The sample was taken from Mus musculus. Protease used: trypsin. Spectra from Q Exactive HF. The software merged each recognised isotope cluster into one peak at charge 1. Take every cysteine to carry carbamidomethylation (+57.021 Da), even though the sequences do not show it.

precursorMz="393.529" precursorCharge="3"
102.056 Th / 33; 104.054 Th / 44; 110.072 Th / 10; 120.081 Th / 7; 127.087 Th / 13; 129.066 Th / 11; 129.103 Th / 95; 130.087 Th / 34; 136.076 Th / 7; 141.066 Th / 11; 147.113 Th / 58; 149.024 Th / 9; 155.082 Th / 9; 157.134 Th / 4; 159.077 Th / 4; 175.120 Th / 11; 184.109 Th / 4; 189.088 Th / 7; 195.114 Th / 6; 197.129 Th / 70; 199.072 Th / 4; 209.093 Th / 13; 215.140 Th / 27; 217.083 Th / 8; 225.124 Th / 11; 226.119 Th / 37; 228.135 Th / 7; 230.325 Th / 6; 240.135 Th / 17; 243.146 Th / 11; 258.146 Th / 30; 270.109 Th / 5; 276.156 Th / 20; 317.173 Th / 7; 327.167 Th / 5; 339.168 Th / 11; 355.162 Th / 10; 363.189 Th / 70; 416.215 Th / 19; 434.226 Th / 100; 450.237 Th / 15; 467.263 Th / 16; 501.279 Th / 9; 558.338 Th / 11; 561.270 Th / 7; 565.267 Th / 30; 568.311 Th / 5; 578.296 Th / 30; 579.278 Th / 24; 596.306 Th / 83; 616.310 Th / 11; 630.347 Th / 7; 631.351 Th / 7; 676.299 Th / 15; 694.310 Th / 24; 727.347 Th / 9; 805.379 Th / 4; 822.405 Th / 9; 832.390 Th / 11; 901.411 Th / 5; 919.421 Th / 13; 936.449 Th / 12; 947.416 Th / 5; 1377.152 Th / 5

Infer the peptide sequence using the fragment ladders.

A neutral mass of 1177.565 Da follows from the precursor at m/z 393.529 with charge 3+.

y ladder from the C-terminus, baseline water + proton = 19.018:
y1 147.113: +128.095 = K
y2 276.156: +129.043 = E
y3 363.189: +87.033 = S
y4 434.226: +71.037 = A
y5 565.267: +131.041 = M
y6 694.310: +129.043 = E
y7 822.405: +128.095 = K
y8 936.449: +114.044 = N
Beyond the last y ion, up to the whole peptide (MH+): 242.12 = a gap, perhaps E + L/I, or K + N

The steps fix [242.12 Da]NKEMASEK, where a mass stands for residues that they leave open.

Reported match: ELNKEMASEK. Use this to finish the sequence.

242.12: EL, 242.127 by calculation
Total: 1177.565 Da calculated, 1177.565 Da from the precursor.

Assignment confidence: 99%
Matched peaks: y1 (147.113) | y2 (276.156) | y3 (363.189) | y4 (434.226) | y5 (565.267) | y6 (694.310) | y7 (822.405) | y8 (936.449) | y1-H2O (129.103) | y1-NH3 (130.087) | y2-H2O (258.146) | y4-H2O (416.215) | y6-H2O (676.299) | y7-NH3 (805.379) | y8-NH3 (919.421) | b2-H2O (225.124) | b3-H2O (339.168) | b4-H2O (467.263) | b5-H2O (596.306) | b6-H2O (727.347) | a1 (102.056) | a2 (215.140) | int(AS-H2O) (141.066) | int(AS) (159.077) | int(SE-CO) (189.088) | int(SE-H2O) (199.072) | int(SE) (217.083) | int(LN) (228.135) | int(NK) (243.146) | imm(M) (104.054)